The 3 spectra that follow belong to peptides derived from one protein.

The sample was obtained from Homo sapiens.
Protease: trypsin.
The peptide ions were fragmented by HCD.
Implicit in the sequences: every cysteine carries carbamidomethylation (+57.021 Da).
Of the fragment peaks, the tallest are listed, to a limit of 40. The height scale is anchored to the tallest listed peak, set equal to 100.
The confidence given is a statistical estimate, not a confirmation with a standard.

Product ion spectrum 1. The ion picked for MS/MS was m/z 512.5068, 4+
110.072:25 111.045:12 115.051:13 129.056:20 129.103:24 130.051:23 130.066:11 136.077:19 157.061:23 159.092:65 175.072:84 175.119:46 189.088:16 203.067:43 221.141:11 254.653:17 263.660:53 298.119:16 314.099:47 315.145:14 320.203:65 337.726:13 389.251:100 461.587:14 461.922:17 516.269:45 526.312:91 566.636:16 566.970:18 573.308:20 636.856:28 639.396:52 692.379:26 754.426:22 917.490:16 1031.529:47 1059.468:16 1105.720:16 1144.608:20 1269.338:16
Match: DSEEWQKLNYDIHTLR 99%
Identified fragments: imm H = 110.072; imm Y = 136.077; imm W = 159.092; a2 = 175.072; y1 = 175.119; b2 = 203.067; y4-H2O^2 = 254.653; y4^2 = 263.660; b3-H2O = 314.099; WQ internal = 315.145; y5^2 = 320.203; y3 = 389.251; y8^2 = 516.269; y4 = 526.312; y10^2 = 636.856; y5 = 639.396; y11-NH3^2 = 692.379; y6 = 754.426; y7 = 917.490; y8 = 1031.529; y9 = 1144.608

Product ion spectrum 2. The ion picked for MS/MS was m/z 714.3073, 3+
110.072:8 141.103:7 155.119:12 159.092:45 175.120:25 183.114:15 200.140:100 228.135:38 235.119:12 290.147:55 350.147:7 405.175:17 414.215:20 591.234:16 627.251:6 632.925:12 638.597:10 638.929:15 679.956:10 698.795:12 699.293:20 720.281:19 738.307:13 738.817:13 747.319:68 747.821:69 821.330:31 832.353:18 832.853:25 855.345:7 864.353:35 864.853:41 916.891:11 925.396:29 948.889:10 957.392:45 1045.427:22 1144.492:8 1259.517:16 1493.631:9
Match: NLWSM(ox)PHDVSHTEADDDR 99%
Identified fragments: imm H = 110.072; imm W = 159.092; y1 = 175.120; a2 = 200.140; b2 = 228.135; PH internal = 235.119; y2 = 290.147; PHD internal = 350.147; y3 = 405.175; b3 = 414.215; y5 = 591.234; y16^3 = 638.597; y16^3 M+1 = 638.929; y12^2 = 698.795; y12^2 M+1 = 699.293; y6 = 720.281; y13-H2O^2 = 738.307; y13^2 = 747.319; y13^2 M+1 = 747.821; y7 = 821.330; y15-CH4SO^2 = 832.353; y15-CH4SO^2 M+1 = 832.853; y15-H2O^2 = 855.345; y15^2 = 864.353; y15^2 M+1 = 864.853; y16-CH4SO^2 = 925.396; y16-NH3^2 = 948.889; y16^2 = 957.392; y9 = 1045.427; y10 = 1144.492; y11 = 1259.517; y13 = 1493.631

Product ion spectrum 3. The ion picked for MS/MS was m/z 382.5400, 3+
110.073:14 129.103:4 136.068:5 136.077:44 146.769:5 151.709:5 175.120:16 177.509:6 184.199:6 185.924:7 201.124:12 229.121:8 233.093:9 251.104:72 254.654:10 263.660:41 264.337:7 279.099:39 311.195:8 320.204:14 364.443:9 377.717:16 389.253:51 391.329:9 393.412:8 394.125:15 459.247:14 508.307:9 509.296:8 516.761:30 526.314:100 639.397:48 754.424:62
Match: LN(deam)YDIHTLR 99%
Identified fragments: imm H = 110.073; imm Y = 136.077; y1 = 175.120; a2 = 201.124; b2 = 229.121; N(deam)Y-CO internal = 251.104; y4-H2O^2 = 254.654; y4^2 = 263.660; N(deam)Y internal = 279.099; y5-H2O^2 = 311.195; y5^2 = 320.204; y6^2 = 377.717; y3 = 389.253; N(deam)YD internal = 394.125; y7^2 = 459.247; y4-H2O = 508.307; y4-NH3 = 509.296; y8^2 = 516.761; y4 = 526.314; y5 = 639.397; y6 = 754.424

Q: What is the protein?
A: Melanoregulin (MREG, Q8N565).

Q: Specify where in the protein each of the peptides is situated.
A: NLWSMPHDVSHTEADDDR (51-68), DSEEWQKLNYDIHTLR (83-98), LNYDIHTLR (90-98).

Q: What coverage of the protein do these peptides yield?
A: Coverage: 34 of 214 residues, 16%.